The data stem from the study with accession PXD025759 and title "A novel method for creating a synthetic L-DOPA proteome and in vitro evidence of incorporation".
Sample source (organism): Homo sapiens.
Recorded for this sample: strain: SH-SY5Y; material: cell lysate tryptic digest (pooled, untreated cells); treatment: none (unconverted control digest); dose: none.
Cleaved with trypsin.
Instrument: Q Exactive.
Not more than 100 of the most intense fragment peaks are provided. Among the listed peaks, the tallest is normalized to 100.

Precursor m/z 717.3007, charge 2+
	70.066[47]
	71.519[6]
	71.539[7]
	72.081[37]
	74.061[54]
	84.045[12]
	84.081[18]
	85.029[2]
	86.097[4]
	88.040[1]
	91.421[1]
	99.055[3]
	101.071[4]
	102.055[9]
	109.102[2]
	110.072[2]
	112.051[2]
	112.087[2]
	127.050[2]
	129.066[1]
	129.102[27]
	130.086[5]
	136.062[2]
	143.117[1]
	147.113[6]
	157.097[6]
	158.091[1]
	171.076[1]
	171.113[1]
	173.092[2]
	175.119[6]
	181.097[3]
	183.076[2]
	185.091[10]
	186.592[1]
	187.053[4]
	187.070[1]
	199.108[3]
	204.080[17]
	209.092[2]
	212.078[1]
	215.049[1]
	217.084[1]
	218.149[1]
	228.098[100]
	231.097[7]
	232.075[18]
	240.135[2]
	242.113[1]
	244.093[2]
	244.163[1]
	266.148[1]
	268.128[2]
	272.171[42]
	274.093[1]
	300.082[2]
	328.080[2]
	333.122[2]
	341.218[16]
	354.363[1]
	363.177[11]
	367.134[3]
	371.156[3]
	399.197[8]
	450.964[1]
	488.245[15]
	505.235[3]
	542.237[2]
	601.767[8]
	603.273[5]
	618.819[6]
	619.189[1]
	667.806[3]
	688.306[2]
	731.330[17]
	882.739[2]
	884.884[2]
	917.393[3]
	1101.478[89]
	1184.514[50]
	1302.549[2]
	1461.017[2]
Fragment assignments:
70.066  immonium P
74.061  immonium T
84.045  immonium E-H2O
88.040  immonium D
101.071  int GA-CO
102.055  immonium E
112.087  immonium R-NH3
129.066  int GA
157.097  int PS-CO
158.091  y1-NH3
171.113  int TP-CO
175.119  y1
181.097  int TP-H2O
185.091  int PS
187.070  int GE
199.108  int TP
204.080  a2
217.084  int SE
232.075  b2
242.113  int PSG
244.093  int GEG
272.171  y2
333.122  b3
371.156  int PSGE
488.245  y4
542.237  y11-H2O++
601.767  y12++
603.273  y5
731.330  y7
917.393  y9
1101.478  y11
1184.514  y12-H2O
Proposed peptide: GC[Propionamide]TPSGEGADSEPR
Match probability: 99%
Mods: propionamide on C2
Formula: C55H88N18O25S
Precursor error: -1.4 ppm
Intensity explained: 58%
Bond coverage: 8 of 13
Measured neutral mass: 1432.587 Da
Residues whose order the peaks leave open: G1-C2, P4-S5, G6-E7, G8-A9, S11-E12